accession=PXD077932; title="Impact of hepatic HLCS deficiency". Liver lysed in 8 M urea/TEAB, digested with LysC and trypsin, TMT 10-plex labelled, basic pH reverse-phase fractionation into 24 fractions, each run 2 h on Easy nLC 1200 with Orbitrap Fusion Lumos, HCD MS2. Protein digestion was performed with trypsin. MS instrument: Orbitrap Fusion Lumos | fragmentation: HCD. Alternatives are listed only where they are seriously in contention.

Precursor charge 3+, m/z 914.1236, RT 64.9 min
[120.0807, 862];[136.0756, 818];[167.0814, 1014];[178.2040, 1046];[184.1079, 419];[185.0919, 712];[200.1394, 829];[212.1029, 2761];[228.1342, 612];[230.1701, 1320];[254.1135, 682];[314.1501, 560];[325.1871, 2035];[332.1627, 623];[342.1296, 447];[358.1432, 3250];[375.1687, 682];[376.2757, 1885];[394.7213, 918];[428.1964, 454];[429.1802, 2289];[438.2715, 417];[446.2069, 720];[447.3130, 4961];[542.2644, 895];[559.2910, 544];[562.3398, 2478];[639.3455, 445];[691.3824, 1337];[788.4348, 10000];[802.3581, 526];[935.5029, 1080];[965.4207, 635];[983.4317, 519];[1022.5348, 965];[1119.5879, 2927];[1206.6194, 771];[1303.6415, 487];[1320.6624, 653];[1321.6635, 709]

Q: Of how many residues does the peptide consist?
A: Its length is 22 residues.

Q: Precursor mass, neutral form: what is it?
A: 2739.349 Da, the result of (m/z minus 1.00728) times 3.

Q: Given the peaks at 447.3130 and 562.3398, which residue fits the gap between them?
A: Delta = 115.0268; match: aspartate (D) (residue mass 115.0269).

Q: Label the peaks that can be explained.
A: 376.2757 y1, 447.3130 y2, 562.3398 y3, 691.3824 y4, 788.4348 y5, 394.7213 y5++, 935.5029 y6, 1022.5348 y7, 1119.5879 y8, 1206.6194 y9, 1320.6624 y10, 228.1342 b2, 375.1687 b3, 446.2069 b4, 559.2910 b5, 983.4317 b8, 1303.6415 y10-NH3, 358.1432 b3-NH3, 428.1964 b4-H2O, 429.1802 b4-NH3, 542.2644 b5-NH3, 802.3581 b7-H2O, 965.4207 b8-H2O, 200.1394 a2, 167.0814 SP-H2O internal, 184.1079 PN-CO internal, 185.0919 SP internal, 212.1029 PN internal, 325.1871 PNL internal, 332.1627 M[Oxidation]AL internal, 342.1296 PED internal, 438.2715 PNLL internal, 639.3455 PNLLNS internal, 120.0807 imm. F, 136.0756 imm. Y, 230.1701 tag ion, 1321.6635 y10 M+1

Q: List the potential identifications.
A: QVM[Oxidation]ALC[Carbamidomethyl]TYPNLLNSPSFPEDAK[TMT6plex], near certain

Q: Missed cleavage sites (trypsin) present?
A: Zero.

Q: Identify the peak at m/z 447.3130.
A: At m/z 447.3130 the ion is y2, which denotes the last 2 residues (AK), charge 1+.

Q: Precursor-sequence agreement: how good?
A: Using the theoretical m/z of 914.1223, one obtains an error of +1.4 ppm.